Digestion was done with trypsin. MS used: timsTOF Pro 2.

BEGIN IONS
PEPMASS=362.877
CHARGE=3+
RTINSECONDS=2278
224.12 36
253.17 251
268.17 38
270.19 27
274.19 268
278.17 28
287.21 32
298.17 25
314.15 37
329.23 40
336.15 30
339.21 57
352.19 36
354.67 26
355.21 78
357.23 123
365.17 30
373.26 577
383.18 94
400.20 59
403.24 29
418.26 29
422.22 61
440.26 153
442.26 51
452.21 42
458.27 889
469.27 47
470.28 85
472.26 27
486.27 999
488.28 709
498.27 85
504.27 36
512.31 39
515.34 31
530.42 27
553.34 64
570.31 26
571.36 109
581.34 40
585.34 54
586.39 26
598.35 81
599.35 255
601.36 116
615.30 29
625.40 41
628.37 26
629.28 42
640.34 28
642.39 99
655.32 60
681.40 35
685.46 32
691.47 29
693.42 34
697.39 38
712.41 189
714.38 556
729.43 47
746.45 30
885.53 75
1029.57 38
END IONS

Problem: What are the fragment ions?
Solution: b2-NH3+ (253.17), b2+ (270.19), y2+ (274.19), a3+ (329.23), b3-H2O+ (339.21), b3+ (357.23), y3+ (373.26), a4+ (458.27), y4-H2O+ (470.28), b4+ (486.27), y4+ (488.28), a5+ (571.36), b5-H2O+ (581.34), b5+ (599.35), y5+ (601.36), y6-H2O+ (712.41), b6+ (714.38)

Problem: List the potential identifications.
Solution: LRSELDVVR
Match probability: 99%
Lower-ranked matches: -

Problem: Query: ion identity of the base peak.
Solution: The peak at m/z 486.27 is b4+: the first 4 residues (LRSE), charge 1+.

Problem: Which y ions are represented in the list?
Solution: y2, y3, y4 and y5.

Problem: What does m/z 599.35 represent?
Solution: The peak at m/z 599.35 is b5+: the first 5 residues (LRSEL), charge 1+.